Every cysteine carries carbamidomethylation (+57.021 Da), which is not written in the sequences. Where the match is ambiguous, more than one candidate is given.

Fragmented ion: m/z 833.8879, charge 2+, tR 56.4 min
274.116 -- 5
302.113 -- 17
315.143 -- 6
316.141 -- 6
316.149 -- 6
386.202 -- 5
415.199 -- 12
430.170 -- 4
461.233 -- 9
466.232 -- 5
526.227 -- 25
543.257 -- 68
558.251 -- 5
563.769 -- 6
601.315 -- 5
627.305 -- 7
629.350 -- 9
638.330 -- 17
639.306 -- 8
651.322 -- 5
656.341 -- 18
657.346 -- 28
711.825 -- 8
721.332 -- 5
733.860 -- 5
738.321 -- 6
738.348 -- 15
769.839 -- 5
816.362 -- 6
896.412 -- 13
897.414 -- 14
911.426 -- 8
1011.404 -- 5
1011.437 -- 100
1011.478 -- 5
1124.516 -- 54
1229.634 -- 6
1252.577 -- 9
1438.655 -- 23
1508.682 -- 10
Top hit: IDWQLN[+0.9840]GTYNGEQK
Assignment confidence: 0.99
Mods: deamidation on N6
Theoretical neutral mass: 1665.7635 Da
Precursor mass error: -1.3 ppm
Species: Flavobacterium johnsoniae
Precursor neutral mass: 1665.761 Da
Annotation:
y9: 1011.437
b4: 543.257
y10: 1124.516
b4-NH3: 526.227
y12: 1438.655
b5: 656.341
b5-H2O: 638.330
internal-DW: 302.113
y6: 738.348
y8 M+1: 897.414
y8: 896.412
b3: 415.199
y11: 1252.577
y4: 461.233
b8-H2O: 911.426
b5-NH3: 639.306
internal-WQ: 315.143
y3-H2O: 386.202
internal-DW-CO: 274.116
y5-NH3: 558.251
internal-DWQ: 430.170

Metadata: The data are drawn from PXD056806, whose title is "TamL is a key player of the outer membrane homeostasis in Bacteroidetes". Sampled organism(s): Flavobacterium johnsoniae. The digest was prepared with trypsin. Run on timsTOF Pro.